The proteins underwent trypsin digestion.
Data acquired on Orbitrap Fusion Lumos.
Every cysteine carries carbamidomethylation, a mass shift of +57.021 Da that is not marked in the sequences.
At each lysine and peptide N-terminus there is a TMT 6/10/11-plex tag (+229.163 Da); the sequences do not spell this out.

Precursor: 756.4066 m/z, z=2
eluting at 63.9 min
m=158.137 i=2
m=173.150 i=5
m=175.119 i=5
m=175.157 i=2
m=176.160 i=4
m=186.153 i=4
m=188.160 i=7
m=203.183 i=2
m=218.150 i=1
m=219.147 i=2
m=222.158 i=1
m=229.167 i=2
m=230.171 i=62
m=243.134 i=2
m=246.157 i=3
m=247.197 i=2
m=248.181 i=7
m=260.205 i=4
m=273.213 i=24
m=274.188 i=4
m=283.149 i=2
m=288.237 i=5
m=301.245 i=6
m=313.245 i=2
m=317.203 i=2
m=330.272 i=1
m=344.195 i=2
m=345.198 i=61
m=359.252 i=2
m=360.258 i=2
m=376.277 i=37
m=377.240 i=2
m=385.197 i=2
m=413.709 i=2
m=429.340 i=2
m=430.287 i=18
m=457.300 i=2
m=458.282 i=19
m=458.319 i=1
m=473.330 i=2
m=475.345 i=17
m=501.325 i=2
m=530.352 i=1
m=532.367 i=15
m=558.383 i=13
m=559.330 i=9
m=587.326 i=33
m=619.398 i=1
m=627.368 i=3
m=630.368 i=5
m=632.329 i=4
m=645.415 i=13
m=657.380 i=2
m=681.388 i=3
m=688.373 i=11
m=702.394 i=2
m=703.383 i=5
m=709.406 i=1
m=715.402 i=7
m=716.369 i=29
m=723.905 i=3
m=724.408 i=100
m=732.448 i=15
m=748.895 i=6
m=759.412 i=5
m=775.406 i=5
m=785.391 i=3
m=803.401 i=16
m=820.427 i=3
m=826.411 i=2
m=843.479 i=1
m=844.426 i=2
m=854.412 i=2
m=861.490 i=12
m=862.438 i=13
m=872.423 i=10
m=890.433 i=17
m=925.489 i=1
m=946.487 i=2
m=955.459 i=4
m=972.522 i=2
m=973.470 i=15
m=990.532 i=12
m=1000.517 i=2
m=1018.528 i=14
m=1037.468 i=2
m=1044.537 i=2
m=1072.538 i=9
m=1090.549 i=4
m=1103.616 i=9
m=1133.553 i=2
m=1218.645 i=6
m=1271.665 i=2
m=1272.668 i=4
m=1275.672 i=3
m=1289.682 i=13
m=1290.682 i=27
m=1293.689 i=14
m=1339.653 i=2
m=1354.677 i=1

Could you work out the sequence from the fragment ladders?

The 2+ precursor at m/z 756.4066 corresponds to a neutral mass of 1510.799 Da.

y series, reading in from the C-terminus, initial value water plus a proton (19.018):
y1 376.277: +357.259 = K(+229.16)
y2 475.345: +99.068 = V
y4 709.406: +234.061 = possibly M(+15.99) + S (order not shown)
y6 925.489: +216.083 = possibly D + T, or E + S (order not shown)
Delta mass, final y ion to intact peptide (MH+): 586.32 = a gap that this step does not resolve

From the N-terminus, the b series, with one proton (1.007) as its origin:
b1 345.198: +344.191 = D with the terminal +229.16
b2 458.282: +113.084 = L/I
b3 587.326: +129.044 = E
b4 716.369: +129.043 = E
b5 803.401: +87.032 = S
b6 890.433: +87.032 = S
b7 1037.468: +147.035 = M(+15.99)
From the last b ion to the whole peptide (MH+, less water): 456.33 = possibly K(+229.16) + V (order not shown)

It matches DIEESSM[Oxidation]VK, which is 1510.795 Da by calculation. These steps cannot tell L from I.

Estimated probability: 99%
Assignments:
- whole tag, 230.171
- a1, 317.203
- b1, 345.198
- y1-NH3, 359.252
- y1, 376.277
- a2, 430.287
- b2, 458.282
- y2-NH3, 458.319
- y2, 475.345
- y3-CH4SO, 558.383
- a3, 559.330
- b3, 587.326
- y4-CH4SO, 645.415
- a4, 688.373
- y4, 709.406
- b4, 716.369
- precursor-CH4SO++, 724.408
- y5-CH4SO, 732.448
- a5, 775.406
- b5-H2O, 785.391
- b5, 803.401
- y6-CH4SO, 861.490
- a6, 862.438
- b6-H2O, 872.423
- b6, 890.433
- y6, 925.489
- b7-CH4SO, 973.470
- y7-CH4SO, 990.532
- b7, 1037.468
- b8-CH4SO, 1072.538
- y8-CH4SO, 1103.616